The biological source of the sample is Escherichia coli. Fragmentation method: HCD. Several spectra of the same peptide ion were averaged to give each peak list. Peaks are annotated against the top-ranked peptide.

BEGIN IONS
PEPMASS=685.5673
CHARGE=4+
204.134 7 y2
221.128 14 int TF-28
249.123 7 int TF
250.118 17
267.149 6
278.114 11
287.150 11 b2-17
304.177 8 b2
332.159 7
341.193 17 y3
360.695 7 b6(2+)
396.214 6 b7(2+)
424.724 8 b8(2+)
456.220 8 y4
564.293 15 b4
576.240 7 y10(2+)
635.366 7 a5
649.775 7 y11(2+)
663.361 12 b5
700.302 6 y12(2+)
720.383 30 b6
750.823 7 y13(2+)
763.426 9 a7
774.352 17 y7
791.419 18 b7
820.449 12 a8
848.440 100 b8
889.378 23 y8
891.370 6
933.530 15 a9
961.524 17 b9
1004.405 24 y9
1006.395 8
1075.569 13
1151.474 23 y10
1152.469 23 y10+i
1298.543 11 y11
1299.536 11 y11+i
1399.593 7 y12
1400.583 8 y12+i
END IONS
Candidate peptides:
  FRPYVGAGIN[Deamidated]YTTFFDN[Deamidated]GFNDHGK | secure
PTMs: deamidation on N10 and deamidation on N17 | Cleavages seen: 17 of 23